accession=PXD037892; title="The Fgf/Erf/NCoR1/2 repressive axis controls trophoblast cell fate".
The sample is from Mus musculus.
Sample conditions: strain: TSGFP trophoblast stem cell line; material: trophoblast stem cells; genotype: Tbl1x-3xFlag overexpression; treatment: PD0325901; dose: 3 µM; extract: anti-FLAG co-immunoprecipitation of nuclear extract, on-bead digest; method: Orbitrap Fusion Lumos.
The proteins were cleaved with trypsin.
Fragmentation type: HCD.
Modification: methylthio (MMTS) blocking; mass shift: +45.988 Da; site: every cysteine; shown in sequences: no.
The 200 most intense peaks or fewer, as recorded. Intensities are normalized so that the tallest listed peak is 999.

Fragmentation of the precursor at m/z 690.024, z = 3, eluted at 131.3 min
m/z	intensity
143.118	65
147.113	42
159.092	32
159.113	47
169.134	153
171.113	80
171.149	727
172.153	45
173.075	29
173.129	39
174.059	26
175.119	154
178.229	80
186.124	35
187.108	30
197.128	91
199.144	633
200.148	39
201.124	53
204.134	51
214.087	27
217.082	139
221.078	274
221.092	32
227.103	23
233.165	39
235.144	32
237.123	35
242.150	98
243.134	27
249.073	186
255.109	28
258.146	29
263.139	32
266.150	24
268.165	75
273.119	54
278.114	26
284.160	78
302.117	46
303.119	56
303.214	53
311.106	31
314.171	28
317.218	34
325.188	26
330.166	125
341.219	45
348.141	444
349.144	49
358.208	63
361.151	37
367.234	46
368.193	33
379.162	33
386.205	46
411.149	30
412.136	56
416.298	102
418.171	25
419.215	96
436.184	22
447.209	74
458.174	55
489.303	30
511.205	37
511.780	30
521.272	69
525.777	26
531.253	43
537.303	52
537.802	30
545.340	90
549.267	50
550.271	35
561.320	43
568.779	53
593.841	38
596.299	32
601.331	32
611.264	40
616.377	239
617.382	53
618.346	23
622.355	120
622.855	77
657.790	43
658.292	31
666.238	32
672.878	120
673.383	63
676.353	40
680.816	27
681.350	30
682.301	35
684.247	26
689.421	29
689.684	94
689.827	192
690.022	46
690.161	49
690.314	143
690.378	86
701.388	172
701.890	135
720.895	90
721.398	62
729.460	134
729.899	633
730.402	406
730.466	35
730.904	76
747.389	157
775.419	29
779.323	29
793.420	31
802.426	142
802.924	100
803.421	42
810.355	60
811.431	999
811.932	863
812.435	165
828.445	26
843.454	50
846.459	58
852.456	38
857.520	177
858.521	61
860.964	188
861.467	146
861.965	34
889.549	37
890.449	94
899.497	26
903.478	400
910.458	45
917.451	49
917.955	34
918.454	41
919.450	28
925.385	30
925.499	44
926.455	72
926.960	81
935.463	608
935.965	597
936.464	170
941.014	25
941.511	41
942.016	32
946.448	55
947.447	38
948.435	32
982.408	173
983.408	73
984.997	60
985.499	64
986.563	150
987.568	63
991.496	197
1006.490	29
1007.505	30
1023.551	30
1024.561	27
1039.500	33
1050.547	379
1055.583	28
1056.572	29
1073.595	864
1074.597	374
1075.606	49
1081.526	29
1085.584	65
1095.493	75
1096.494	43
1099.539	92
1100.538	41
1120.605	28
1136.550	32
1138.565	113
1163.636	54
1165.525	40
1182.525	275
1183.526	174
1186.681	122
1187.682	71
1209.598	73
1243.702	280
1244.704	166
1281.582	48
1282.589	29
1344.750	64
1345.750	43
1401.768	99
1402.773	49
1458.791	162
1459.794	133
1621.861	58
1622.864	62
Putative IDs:
- VVCVYGGTGISEQIAELKR | 0.99
Formula: C89H150N24O28S2 | Order taken from the database: none
Peaks accounted for: 175.119 y1; 303.214 y2; 416.298 y3; 545.340 y4; 616.377 y5; 729.460 y6; 857.520 y7; 986.563 y8; 1073.595 y9; 537.303 y9++; 1186.681 y10; 593.841 y10++; 1243.702 y11; 622.355 y11++; 1344.750 y12; 672.878 y12++; 1401.768 y13; 701.388 y13++; 1458.791 y14; 729.899 y14++; 1621.861 y15; 811.431 y15++; 860.964 y16++; 935.463 y17++; 984.997 y18++; 199.144 b2; 348.141 b3; 447.209 b4; 1055.583 y9-H2O; 1056.572 y9-NH3; 720.895 y14-H2O++; 802.426 y15-H2O++; 852.456 y16-NH3++; 926.455 y17-H2O++; 171.149 a2; 419.215 a4; 690.022 p+++; 143.118 int. GI-CO; 171.113 int. GI; 173.129 int. IS-CO; 201.124 int. IS; 217.082 int. SE; 221.078 int. VC-CO; 221.092 int. YG; 235.144 int. VY-CO; 242.150 int. QI; 243.134 int. EL; 249.073 int. VC; 258.146 int. GIS; 263.139 int. VY; 273.119 int. GGTG; 278.114 int. YGG; 314.171 int. IAE; 330.166 int. ISE; 379.162 int. YGGT; 412.136 int. CVY; 511.205 int. VCVY; 172.153 a2 M+1; 200.148 b2 M+1; 349.144 b3 M+1; 537.802 y9++ M+1; 617.382 y5 M+1; 622.855 y11++ M+1; 673.383 y12++ M+1; 701.890 y13++ M+1; 721.398 y14-H2O++ M+1; 730.402 y14++ M+1; 730.466 y6 M+1; 730.904 y14++ M+2; 802.924 y15-H2O++ M+1; 803.421 y15-H2O++ M+2; 811.932 y15++ M+1; 812.435 y15++ M+2; 858.521 y7 M+1; 861.467 y16++ M+1; 861.965 y16++ M+2; 926.960 y17-H2O++ M+1; 935.965 y17++ M+1; 936.464 y17++ M+2; 985.499 y18++ M+1; 987.568 y8 M+1; 1074.597 y9 M+1; 1075.606 y9 M+2; 1187.682 y10 M+1; 1244.704 y11 M+1; 1345.750 y12 M+1; 1402.773 y13 M+1; 1459.794 y14 M+1; 1622.864 y15 M+1